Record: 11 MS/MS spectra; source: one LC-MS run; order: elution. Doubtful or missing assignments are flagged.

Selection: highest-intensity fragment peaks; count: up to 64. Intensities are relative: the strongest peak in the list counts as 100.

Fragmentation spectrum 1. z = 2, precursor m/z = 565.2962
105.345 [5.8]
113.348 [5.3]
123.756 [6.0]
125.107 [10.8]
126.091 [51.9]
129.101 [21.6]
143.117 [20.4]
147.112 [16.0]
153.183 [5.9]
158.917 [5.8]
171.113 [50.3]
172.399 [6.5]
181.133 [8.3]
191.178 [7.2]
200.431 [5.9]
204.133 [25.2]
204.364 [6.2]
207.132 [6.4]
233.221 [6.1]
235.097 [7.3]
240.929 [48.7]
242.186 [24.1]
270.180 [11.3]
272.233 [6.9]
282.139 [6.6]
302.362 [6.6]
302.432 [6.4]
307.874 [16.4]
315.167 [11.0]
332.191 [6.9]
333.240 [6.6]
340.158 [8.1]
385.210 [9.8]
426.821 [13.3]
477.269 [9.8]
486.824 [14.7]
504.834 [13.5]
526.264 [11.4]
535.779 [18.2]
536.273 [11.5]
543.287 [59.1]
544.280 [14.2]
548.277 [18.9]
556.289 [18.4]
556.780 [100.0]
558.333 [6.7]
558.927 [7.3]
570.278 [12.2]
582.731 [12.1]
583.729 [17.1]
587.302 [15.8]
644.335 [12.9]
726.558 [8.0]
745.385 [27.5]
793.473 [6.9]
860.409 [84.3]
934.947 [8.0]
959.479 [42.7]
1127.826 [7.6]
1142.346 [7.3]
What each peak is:
m/z 147.112: y1 +K
m/z 204.133: y2 +G
m/z 332.191: y3 +Q
m/z 543.287: y5 +PN
m/z 644.335: y6 +T
m/z 745.385: y7 +T
m/z 860.409: y8 +D
m/z 959.479: y9 +V
m/z 171.113: b1 +[Acetyl]-K
m/z 270.180: b2 +V
m/z 385.210: b3 +D
m/z 587.302: b5 +TT
m/z 129.101: y1-H2O
m/z 315.167: y3-NH3
m/z 526.264: y5-NH3
m/z 570.278: b5-NH3
m/z 143.117: a1
m/z 242.186: a2
m/z 556.289: precursor-H2O²⁺
m/z 556.780: precursor-NH3²⁺
m/z 340.158: internal PNQ
Match: [Acetyl]-KVDTTPNQGK
Confidence: almost certain, 99%
Mass error: +0.3 ppm
Cleavages seen: 8 of 9

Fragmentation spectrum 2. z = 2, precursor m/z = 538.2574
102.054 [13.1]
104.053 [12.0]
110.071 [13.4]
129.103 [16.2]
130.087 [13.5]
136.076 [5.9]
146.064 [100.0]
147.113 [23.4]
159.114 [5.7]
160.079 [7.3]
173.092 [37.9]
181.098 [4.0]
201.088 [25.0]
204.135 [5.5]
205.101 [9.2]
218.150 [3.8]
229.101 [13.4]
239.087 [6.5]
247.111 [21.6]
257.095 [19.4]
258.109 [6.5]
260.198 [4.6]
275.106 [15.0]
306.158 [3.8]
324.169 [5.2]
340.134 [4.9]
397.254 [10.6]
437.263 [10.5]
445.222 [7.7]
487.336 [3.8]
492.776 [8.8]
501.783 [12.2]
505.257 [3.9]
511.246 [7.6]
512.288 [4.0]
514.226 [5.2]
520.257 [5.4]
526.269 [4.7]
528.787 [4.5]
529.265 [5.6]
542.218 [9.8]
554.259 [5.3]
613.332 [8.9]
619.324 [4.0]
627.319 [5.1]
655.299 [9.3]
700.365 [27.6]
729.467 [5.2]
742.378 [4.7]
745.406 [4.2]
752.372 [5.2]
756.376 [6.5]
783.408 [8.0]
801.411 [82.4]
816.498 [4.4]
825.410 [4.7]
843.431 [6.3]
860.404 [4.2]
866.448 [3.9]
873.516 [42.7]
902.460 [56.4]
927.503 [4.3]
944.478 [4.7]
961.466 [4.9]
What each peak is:
m/z 147.113: y1 +K
m/z 260.198: y2 +L
m/z 397.254: y3 +H
m/z 512.288: y4 +D
m/z 613.332: y5 +T
m/z 700.365: y6 +S
m/z 801.411: y7 +T
m/z 902.460: y8 +T
m/z 275.106: b2 +[Acetyl]-MT
m/z 129.103: y1-H2O
m/z 130.087: y1-NH3
m/z 783.408: y7-H2O
m/z 257.095: b2-H2O
m/z 146.064: a1
m/z 247.111: a2
m/z 104.053: imm(M)
m/z 110.071: imm(H)
Match: [Acetyl]-MTTSTDHLK
Confidence: almost certain, 99%
Mass error: -1.2 ppm
Cleavages seen: 8 of 8

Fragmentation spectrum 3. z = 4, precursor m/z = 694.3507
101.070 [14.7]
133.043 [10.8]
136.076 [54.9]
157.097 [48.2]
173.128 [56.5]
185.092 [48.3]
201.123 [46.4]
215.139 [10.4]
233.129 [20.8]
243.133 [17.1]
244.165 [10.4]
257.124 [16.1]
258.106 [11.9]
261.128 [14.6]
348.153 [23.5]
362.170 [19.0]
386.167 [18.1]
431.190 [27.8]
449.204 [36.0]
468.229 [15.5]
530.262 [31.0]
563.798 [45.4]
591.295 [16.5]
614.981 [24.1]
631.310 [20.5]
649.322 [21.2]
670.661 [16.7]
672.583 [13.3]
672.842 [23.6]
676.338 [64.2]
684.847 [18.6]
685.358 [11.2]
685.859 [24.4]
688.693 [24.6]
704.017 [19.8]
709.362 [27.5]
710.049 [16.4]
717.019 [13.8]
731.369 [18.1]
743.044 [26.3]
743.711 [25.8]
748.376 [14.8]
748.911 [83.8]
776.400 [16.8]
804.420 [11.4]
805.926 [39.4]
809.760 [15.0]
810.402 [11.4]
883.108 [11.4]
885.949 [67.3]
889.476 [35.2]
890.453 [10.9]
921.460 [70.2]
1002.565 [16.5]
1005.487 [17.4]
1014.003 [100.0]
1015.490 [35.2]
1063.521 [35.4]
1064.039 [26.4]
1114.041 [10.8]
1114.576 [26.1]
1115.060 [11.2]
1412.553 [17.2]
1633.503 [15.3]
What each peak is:
m/z 244.165: y2 +PK
m/z 748.911: y14²⁺
m/z 805.926: y15²⁺ +N
m/z 885.949: y16²⁺ +C[Carbamidomethyl]
m/z 921.460: y17²⁺ +A
m/z 1014.003: y19²⁺ +GQ
m/z 676.338: y19³⁺
m/z 1063.521: y20²⁺ +V
m/z 709.362: y20³⁺
m/z 1114.041: y21²⁺ +T
m/z 743.044: y21³⁺
m/z 809.760: y23³⁺ +TV
m/z 185.092: b2 +SP
m/z 348.153: b3 +Y
m/z 449.204: b4 +T
m/z 649.322: b6 +VT
m/z 748.376: b7 +V
m/z 1005.487: y19-NH3²⁺
m/z 431.190: b4-H2O
m/z 530.262: b5-H2O
m/z 631.310: b6-H2O
m/z 157.097: a2
m/z 173.128: internal TV-CO
m/z 201.123: internal TV
m/z 257.124: internal GQA
m/z 362.170: internal PYT
m/z 101.070: imm(Q)
m/z 133.043: imm(C(cam))
m/z 136.076: imm(Y)
Match: SPYTVTVGQAC[Carbamidomethyl]NPSAC[Carbamidomethyl]RAVGRGLQPK
Confidence: highly likely, 90%
Mass error: -0.5 ppm
Cleavages seen: 11 of 25

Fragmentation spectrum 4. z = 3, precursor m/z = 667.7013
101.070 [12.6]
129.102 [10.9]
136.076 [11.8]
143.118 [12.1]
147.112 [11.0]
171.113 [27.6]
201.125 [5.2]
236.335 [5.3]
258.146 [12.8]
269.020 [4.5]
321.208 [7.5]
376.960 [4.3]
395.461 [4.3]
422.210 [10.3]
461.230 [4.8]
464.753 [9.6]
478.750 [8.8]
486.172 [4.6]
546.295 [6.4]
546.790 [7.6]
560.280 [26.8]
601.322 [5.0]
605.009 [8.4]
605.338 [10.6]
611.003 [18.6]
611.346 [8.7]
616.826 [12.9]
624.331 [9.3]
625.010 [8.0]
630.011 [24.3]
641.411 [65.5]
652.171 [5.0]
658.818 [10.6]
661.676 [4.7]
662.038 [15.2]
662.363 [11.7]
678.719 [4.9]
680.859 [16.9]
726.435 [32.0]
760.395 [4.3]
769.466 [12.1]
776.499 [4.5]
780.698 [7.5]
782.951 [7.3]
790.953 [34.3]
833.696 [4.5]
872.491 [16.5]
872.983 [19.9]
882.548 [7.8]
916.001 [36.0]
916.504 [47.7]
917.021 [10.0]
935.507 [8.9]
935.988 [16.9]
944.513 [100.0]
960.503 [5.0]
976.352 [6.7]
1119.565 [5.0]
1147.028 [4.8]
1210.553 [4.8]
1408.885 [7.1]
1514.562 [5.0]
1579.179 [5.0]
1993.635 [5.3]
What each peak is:
m/z 147.112: y1 +K
m/z 641.411: y6
m/z 321.208: y6²⁺
m/z 769.466: y7 +Q
m/z 882.548: y8 +L
m/z 726.435: y12²⁺
m/z 790.953: y13²⁺ +E
m/z 872.491: y14²⁺ +Y
m/z 916.001: y15²⁺ +S
m/z 611.003: y15³⁺
m/z 944.513: y16²⁺ +G
m/z 630.011: y16³⁺
m/z 171.113: b2 +LG
m/z 258.146: b3 +S
m/z 422.210: b7²⁺
m/z 478.750: b8²⁺ +I
m/z 1119.565: b9 +Y
m/z 560.280: b9²⁺
m/z 616.826: b10²⁺ +L
m/z 680.859: b11²⁺ +Q
m/z 129.102: y1-H2O
m/z 201.125: y2-NH3
m/z 935.507: y16-H2O²⁺
m/z 935.988: y16-NH3²⁺
m/z 143.118: a2
m/z 662.038: precursor-NH3³⁺
m/z 101.070: imm(Q)
m/z 136.076: imm(Y)
m/z 916.504: y15²⁺ 13C
Match: LGSYEHRIYLQPGRLAK
Confidence: almost certain, 99%
Mass error: -6.7 ppm
Cleavages seen: 11 of 16

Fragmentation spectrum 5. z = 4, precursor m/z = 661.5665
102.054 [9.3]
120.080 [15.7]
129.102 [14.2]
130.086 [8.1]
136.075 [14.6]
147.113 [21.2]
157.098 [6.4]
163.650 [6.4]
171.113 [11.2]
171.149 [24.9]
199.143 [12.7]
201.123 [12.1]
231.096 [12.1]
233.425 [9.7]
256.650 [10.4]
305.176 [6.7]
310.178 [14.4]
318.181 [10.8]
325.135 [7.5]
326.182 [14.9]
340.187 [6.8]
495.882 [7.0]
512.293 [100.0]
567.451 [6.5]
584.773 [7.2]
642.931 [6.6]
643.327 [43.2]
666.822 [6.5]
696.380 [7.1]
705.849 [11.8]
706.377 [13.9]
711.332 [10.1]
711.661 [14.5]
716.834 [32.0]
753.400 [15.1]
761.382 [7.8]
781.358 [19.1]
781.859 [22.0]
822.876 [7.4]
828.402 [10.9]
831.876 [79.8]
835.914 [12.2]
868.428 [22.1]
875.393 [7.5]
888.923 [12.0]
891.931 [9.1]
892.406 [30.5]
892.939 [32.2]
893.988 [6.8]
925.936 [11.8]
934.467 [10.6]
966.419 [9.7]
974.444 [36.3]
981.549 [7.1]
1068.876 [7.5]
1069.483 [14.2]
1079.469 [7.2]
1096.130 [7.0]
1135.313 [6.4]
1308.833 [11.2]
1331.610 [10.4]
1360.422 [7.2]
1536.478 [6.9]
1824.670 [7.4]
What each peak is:
m/z 147.113: y1 +K
m/z 310.178: y2 +Y
m/z 1069.483: y9
m/z 584.773: y10²⁺ +V
m/z 1331.610: y11 +Y
m/z 716.834: y12²⁺ +T
m/z 781.358: y13²⁺ +E
m/z 831.876: y14²⁺ +T
m/z 974.444: y17²⁺ +GN[Deamidated]L
m/z 711.332: y19³⁺ +PS
m/z 512.293: b5
m/z 256.650: b5²⁺
m/z 305.176: b6²⁺ +P
m/z 696.380: b7 +S
m/z 753.400: b8 +G
m/z 868.428: b9 +N[Deamidated]
m/z 129.102: y1-H2O
m/z 130.086: y1-NH3
m/z 822.876: y14-H2O²⁺
m/z 171.113: internal VA
m/z 231.096: internal TE
m/z 102.054: imm(E)
m/z 136.075: imm(Y)
m/z 711.661: y19³⁺ 13C
m/z 781.859: y13²⁺ 13C
Match: ARVANPSGN[Deamidated]LTETYVQDRGDGMYK
Confidence: almost certain, 99%
Mass error: -1.0 ppm
Cleavages seen: 13 of 23

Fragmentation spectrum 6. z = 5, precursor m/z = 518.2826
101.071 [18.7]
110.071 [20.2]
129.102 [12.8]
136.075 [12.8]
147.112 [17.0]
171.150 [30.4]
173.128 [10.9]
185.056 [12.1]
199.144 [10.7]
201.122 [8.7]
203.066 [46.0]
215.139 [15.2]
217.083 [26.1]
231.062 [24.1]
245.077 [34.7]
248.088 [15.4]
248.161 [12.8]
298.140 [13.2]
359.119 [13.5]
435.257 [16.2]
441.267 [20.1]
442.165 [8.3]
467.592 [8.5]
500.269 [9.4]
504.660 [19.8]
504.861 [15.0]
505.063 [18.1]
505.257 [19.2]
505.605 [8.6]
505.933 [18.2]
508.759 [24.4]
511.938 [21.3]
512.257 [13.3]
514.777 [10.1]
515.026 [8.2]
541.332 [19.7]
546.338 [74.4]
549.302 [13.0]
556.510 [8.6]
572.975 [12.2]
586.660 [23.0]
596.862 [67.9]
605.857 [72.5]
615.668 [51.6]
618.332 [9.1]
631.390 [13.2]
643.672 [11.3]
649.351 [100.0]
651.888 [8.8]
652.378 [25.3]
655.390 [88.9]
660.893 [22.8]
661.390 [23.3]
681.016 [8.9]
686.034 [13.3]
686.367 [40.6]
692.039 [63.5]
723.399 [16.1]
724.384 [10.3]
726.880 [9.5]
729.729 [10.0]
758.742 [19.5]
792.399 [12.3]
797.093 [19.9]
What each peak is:
m/z 147.112: y1 +K
m/z 586.660: y15³⁺
m/z 615.668: y16³⁺ +S
m/z 649.351: y17³⁺ +T
m/z 692.039: y18³⁺ +Q
m/z 729.729: y19³⁺ +L
m/z 758.742: y20³⁺ +S
m/z 797.093: y21³⁺ +D
m/z 199.144: b2 +VV
m/z 129.102: y1-H2O
m/z 605.857: y10-H2O²⁺
m/z 171.150: a2
m/z 101.071: imm(Q)
Match: VVDSLQTSLDAETRSRNEALRVK
Confidence: highly likely, 90%
Mass error: +1.6 ppm
Cleavages seen: 8 of 22

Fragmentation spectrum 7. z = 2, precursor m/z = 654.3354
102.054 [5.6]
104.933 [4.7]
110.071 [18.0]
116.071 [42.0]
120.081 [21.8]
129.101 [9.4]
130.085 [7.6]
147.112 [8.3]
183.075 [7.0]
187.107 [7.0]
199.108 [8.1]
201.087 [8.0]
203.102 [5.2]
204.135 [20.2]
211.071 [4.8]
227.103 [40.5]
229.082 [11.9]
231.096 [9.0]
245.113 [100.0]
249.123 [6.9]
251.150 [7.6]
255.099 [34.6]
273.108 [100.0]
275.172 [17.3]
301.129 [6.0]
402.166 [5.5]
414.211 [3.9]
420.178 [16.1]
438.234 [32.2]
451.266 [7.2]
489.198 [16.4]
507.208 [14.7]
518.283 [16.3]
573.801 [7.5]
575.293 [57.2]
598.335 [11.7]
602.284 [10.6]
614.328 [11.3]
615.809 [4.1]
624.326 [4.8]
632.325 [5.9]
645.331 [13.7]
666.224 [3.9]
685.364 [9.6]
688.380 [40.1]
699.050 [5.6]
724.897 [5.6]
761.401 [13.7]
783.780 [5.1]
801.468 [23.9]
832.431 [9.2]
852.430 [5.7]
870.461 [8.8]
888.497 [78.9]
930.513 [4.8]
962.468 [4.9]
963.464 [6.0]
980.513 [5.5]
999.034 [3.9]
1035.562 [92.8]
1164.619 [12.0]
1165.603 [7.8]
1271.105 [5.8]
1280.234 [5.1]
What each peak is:
m/z 147.112: y1 +K
m/z 204.135: y2 +G
m/z 275.172: y3 +A
m/z 438.234: y4 +Y
m/z 575.293: y5 +H
m/z 688.380: y6 +I
m/z 801.468: y7 +I
m/z 888.497: y8 +S
m/z 1035.562: y9 +F
m/z 518.283: y9²⁺
m/z 1164.619: y10 +E
m/z 273.108: b2 +[Acetyl]-TE
m/z 420.178: b3 +F
m/z 507.208: b4 +S
m/z 129.101: y1-H2O
m/z 130.085: y1-NH3
m/z 187.107: y2-NH3
m/z 573.801: y10-H2O²⁺
m/z 255.099: b2-H2O
m/z 402.166: b3-H2O
m/z 489.198: b4-H2O
m/z 602.284: b5-H2O
m/z 852.430: b7-H2O
m/z 116.071: a1
m/z 245.113: a2
m/z 645.331: precursor-H2O²⁺
m/z 251.150: internal IH
m/z 301.129: internal HY
m/z 414.211: internal IHY
m/z 451.266: internal SIIH
m/z 102.054: imm(E)
m/z 110.071: imm(H)
m/z 120.081: imm(F)
Match: [Acetyl]-TEFSIIHYAGK
Confidence: almost certain, 99%
Mass error: +0.4 ppm
Cleavages seen: 10 of 10

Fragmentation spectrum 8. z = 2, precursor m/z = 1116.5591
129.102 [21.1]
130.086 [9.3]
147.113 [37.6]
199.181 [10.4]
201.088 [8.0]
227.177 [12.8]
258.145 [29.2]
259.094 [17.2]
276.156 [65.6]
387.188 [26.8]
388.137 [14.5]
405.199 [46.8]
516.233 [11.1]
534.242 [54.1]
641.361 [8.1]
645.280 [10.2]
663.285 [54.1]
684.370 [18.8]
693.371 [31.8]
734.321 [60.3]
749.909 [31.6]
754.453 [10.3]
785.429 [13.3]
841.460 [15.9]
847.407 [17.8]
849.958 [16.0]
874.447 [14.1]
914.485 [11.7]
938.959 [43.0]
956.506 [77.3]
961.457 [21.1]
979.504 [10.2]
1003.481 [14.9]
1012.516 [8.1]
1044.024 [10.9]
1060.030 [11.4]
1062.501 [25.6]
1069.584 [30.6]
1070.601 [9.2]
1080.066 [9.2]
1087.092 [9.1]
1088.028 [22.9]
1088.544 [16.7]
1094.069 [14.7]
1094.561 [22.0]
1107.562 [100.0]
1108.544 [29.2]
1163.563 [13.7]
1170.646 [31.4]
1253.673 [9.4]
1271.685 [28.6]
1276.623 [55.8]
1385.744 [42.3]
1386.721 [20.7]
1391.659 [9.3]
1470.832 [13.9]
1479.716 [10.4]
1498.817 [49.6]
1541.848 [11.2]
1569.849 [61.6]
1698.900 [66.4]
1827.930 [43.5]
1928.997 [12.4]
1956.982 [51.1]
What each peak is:
m/z 147.113: y1 +K
m/z 276.156: y2 +E
m/z 405.199: y3 +E
m/z 534.242: y4 +E
m/z 663.285: y5 +E
m/z 734.321: y6 +A
m/z 847.407: y7 +L
m/z 961.457: y8 +N
m/z 1062.501: y9 +T
m/z 1163.563: y10 +T
m/z 1276.623: y11 +L
m/z 1391.659: y12 +D
m/z 874.447: y15²⁺ +RIS
m/z 938.959: y16²⁺ +E
m/z 1003.481: y17²⁺ +E
m/z 1060.030: y18²⁺ +L
m/z 227.177: b2 +LL
m/z 641.361: b5 +EER
m/z 754.453: b6 +I
m/z 956.506: b8 +SD
m/z 1069.584: b9 +L
m/z 1170.646: b10 +T
m/z 1271.685: b11 +T
m/z 1385.744: b12 +N
m/z 693.371: b12²⁺
m/z 1498.817: b13 +L
m/z 749.909: b13²⁺
m/z 1569.849: b14 +A
m/z 785.429: b14²⁺
m/z 1698.900: b15 +E
m/z 849.958: b15²⁺
m/z 1827.930: b16 +E
m/z 914.485: b16²⁺
m/z 1956.982: b17 +E
m/z 129.102: y1-H2O
m/z 130.086: y1-NH3
m/z 258.145: y2-H2O
m/z 387.188: y3-H2O
m/z 516.233: y4-H2O
m/z 645.280: y5-H2O
m/z 1253.673: b11-H2O
m/z 684.370: b12-H2O²⁺
m/z 199.181: a2
m/z 1541.848: a14
m/z 1928.997: a17
m/z 1107.562: precursor-H2O²⁺
m/z 201.088: internal AE
m/z 259.094: internal EE
m/z 388.137: internal EEE
Match: LLEERISDLTTNLAEEEEK
Confidence: almost certain, 99%
Mass error: -5.9 ppm
Cleavages seen: 18 of 18

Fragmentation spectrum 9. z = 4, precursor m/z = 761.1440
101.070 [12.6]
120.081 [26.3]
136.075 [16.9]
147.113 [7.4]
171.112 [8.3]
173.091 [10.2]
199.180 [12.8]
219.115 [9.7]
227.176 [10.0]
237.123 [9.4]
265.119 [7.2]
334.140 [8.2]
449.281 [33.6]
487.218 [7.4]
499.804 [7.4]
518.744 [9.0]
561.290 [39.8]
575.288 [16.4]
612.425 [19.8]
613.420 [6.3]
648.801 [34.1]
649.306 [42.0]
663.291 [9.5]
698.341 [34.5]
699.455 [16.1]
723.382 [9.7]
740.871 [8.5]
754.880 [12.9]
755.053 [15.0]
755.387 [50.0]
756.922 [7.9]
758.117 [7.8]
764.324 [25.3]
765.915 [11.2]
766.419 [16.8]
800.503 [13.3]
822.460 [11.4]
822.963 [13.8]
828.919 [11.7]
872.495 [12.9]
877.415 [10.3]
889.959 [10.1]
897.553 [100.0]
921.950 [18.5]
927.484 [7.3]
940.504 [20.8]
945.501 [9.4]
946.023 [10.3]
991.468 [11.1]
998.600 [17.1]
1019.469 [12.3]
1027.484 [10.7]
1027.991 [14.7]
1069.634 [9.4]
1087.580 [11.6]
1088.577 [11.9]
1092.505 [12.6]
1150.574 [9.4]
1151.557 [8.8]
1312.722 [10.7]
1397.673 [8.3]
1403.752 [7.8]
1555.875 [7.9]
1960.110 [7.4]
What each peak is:
m/z 147.113: y1 +K
m/z 612.425: y5
m/z 699.455: y6 +S
m/z 800.503: y7 +T
m/z 897.553: y8 +P
m/z 449.281: y8²⁺
m/z 998.600: y9 +T
m/z 499.804: y9²⁺
m/z 1069.634: y10 +A
m/z 1312.722: y12 +DQ
m/z 765.915: y14²⁺ +FA
m/z 822.460: y15²⁺ +L
m/z 265.119: b2 +YT
m/z 575.288: b5 +PRG
m/z 1397.673: b13
m/z 756.922: y14-H2O²⁺
m/z 518.744: b10-H2O²⁺
m/z 1150.574: b11-NH3
m/z 237.123: a2
m/z 334.140: internal FAD
m/z 101.070: imm(Q)
m/z 120.081: imm(F)
m/z 136.075: imm(Y)
m/z 766.419: y14²⁺ 13C
m/z 822.963: y15²⁺ 13C
Match: YTPRGAGSYTIMVLFADQATPTSPIRVK isolated at M+1
Confidence: more likely than not, 75%
Alternatives: YTPRGAGSYTIMVLFADQ[Deamidated]ATPTSPIRVK - less likely, 15%
A deamidated peptide is hard to tell from a heavier isotope of the unmodified one.

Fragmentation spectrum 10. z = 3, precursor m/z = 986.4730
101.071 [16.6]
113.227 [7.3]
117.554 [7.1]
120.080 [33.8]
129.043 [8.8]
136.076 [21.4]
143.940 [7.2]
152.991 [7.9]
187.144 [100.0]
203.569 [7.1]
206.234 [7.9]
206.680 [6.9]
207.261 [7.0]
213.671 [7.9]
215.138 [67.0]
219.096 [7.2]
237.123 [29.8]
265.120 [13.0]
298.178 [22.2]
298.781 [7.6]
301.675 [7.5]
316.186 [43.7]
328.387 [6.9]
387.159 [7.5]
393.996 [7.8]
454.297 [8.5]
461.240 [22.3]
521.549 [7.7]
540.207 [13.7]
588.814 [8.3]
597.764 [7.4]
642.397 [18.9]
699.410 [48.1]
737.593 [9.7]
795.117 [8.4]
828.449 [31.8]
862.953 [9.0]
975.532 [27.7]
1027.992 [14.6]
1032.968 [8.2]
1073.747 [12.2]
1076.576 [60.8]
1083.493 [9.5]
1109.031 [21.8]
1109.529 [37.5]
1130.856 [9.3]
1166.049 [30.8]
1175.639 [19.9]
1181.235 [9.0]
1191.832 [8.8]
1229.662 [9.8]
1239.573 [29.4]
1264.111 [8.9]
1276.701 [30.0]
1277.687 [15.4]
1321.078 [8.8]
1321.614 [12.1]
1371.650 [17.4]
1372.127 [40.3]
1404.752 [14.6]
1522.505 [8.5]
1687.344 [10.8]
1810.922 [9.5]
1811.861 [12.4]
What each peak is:
m/z 642.397: y5
m/z 699.410: y6 +G
m/z 828.449: y7 +E
m/z 975.532: y8 +F
m/z 1076.576: y9 +T
m/z 1175.639: y10 +V
m/z 1276.701: y11 +T
m/z 1404.752: y12 +Q
m/z 1810.922: y16
m/z 1109.031: y19²⁺ +YDQ
m/z 1166.049: y20²⁺ +N
m/z 1239.573: y21²⁺ +F
m/z 1371.650: y23²⁺ +TY
m/z 215.138: b2 +TL
m/z 316.186: b3 +T
m/z 298.178: b3-H2O
m/z 461.240: b4-H2O
m/z 187.144: a2
m/z 237.123: internal TY-CO
m/z 265.120: internal TY
m/z 540.207: internal FNYD
m/z 101.071: imm(Q)
m/z 120.080: imm(F)
m/z 136.076: imm(Y)
m/z 1109.529: y19²⁺ 13C
Match: TLTYFNYDQSGDFQTVTFEGPEIRK isolated at M+1
Confidence: highly likely, 85%
Cleavages seen: 14 of 24

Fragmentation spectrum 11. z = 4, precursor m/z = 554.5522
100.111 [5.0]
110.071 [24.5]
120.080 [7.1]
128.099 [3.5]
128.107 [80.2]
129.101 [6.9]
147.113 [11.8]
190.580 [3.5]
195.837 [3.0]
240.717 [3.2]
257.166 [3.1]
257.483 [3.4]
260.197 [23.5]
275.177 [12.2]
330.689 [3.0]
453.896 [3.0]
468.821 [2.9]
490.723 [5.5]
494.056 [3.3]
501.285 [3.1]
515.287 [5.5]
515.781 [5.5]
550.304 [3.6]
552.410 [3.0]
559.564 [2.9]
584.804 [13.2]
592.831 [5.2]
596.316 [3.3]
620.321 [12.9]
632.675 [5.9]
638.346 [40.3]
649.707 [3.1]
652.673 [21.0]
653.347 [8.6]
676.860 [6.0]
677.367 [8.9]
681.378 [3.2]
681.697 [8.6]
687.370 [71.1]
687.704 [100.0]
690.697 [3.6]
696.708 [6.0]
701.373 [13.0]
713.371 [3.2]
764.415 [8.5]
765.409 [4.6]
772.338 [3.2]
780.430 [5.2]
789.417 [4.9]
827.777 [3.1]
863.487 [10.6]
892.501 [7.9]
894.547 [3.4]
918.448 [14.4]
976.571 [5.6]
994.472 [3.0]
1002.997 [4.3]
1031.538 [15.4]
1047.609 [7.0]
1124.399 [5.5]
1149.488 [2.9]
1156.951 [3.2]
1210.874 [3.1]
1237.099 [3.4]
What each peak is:
m/z 147.113: y1 +K
m/z 260.197: y2 +L
m/z 330.689: y5²⁺ +ERD
m/z 789.417: y6 +E
m/z 918.448: y7 +E
m/z 1031.538: y8 +L
m/z 584.804: y9²⁺ +H
m/z 620.321: y10²⁺ +A
m/z 676.860: y11²⁺ +L
m/z 638.346: y16³⁺
m/z 687.370: y17³⁺ +F
m/z 764.415: b6
m/z 863.487: b7 +V
m/z 976.571: b8 +L
m/z 1047.609: b9 +A
m/z 592.831: b10²⁺ +H
m/z 652.673: b16³⁺
m/z 129.101: y1-H2O
m/z 515.781: b9-NH3²⁺
m/z 128.107: a1
m/z 275.177: a2
m/z 550.304: precursor-NH3⁴⁺
m/z 110.071: imm(H)
m/z 120.080: imm(F)
m/z 677.367: y11²⁺ 13C
m/z 687.704: y17³⁺ 13C
Match: [Acetyl]-IFFRTGVLAHLEEERDLK
Confidence: almost certain, 99%
Mass error: -0.0 ppm
Cleavages seen: 12 of 17

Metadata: The sample analysed here came from Homo sapiens. Digestion: trypsin. Ion dissociation was performed by HCD.